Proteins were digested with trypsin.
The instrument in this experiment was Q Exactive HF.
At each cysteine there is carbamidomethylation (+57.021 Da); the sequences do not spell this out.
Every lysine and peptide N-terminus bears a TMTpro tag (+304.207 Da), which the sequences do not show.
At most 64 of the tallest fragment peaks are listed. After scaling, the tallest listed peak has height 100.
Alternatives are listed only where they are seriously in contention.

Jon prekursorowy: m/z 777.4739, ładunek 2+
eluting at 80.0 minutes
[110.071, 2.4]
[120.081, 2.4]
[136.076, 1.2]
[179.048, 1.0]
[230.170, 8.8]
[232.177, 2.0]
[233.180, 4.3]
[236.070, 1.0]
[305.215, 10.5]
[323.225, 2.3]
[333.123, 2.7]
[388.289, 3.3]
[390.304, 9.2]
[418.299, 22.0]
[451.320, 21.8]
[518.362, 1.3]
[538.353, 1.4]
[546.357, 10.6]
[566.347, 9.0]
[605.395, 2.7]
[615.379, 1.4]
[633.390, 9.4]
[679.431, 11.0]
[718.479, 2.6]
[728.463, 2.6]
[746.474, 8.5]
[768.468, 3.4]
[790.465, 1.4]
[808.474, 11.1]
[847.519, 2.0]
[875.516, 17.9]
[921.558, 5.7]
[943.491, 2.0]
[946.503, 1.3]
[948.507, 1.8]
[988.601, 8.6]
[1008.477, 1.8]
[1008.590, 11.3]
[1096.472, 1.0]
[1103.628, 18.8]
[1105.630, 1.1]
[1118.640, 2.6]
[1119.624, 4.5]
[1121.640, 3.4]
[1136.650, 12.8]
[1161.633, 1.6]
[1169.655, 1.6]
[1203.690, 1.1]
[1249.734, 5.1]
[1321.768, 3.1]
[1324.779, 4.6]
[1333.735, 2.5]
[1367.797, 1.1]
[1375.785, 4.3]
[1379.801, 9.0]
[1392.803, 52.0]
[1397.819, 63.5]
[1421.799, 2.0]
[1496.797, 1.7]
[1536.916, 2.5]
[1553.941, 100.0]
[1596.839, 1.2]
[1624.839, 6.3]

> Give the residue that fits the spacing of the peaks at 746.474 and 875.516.
The peaks are 129.042 apart, matching glutamate (E) with residue mass 129.043.

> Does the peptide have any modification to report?
No, none.

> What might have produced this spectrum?
IQSLELDK
Confidence in the match: 0.99
Alternative assignments: none found

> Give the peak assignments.
451.320: y1, 566.347: y2, 679.431: y3, 808.474: y4, 921.558: y5, 1008.590: y6, 1136.650: y7, 418.299: b1, 546.357: b2, 633.390: b3, 746.474: b4, 875.516: b5, 988.601: b6, 1103.628: b7, 790.465: y4-H2O, 1118.640: y7-H2O, 1119.624: y7-NH3, 615.379: b3-H2O, 728.463: b4-H2O, 390.304: a1, 518.362: a2, 605.395: a3, 718.479: a4, 847.519: a5, 768.468: precursor-H2O(2+), 1553.941: precursor, 305.215: intact tag

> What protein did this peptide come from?
Arf-GAP with SH3 domain, ANK repeat and PH domain-containing protein 1 (Asap1, Q1AAU6), residues 503 to 510 (not unique: other genes encoding it, 1).

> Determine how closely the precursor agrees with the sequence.
The computed m/z is 777.4734; the error is therefore +0.7 ppm.

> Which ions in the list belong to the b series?
b1, b2, b3, b4, b5, b6 and b7.